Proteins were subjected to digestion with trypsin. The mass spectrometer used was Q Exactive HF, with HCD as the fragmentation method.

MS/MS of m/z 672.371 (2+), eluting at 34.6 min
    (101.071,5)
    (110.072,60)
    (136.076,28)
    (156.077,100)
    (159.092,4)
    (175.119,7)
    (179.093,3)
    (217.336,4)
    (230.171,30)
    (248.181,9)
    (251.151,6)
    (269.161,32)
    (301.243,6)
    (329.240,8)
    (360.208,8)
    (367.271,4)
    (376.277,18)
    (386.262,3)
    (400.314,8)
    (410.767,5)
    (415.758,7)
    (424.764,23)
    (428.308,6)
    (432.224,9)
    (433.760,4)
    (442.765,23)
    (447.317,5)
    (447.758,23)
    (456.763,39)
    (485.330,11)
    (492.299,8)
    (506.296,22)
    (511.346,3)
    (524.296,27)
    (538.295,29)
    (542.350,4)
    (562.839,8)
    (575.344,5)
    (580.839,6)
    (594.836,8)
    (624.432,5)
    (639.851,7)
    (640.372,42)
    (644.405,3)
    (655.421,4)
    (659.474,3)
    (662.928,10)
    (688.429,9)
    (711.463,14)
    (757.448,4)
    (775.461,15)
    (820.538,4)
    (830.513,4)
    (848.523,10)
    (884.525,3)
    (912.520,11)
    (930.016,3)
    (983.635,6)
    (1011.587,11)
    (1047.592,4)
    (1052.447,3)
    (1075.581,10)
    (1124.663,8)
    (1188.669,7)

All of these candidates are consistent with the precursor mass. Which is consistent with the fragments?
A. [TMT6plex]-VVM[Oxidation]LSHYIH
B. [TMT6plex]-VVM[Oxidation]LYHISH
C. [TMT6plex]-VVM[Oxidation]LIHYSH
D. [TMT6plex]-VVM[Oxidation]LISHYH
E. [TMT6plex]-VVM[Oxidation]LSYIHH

A
Matched b and y ions by option: 14 for A, 7 for B, 7 for C, 7 for D and 8 for E.

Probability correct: 0.99
Assigned peaks:
y1 156.08
y2 269.16
y3 432.22
b1 329.24
b2 428.31
b3 575.34
b4 688.43
b5 775.46
b6 912.52
b6 2+ 456.76
b7 1075.58
b7 2+ 538.30
b8 1188.67
b8 2+ 594.84
y2-H2O 251.15
b3-CH4SO 511.35
b4-CH4SO 624.43
b5-CH4SO 711.46
b5-H2O 757.45
b6-CH4SO 848.52
b6-H2O 2+ 447.76
b7-CH4SO 1011.59
b8-CH4SO 1124.66
a1 301.24
a2 400.31
a6 884.53
a7 1047.59
parent-CH4SO 2+ 640.37
Imm-H 110.07
Imm-Y 136.08
whole tag 230.17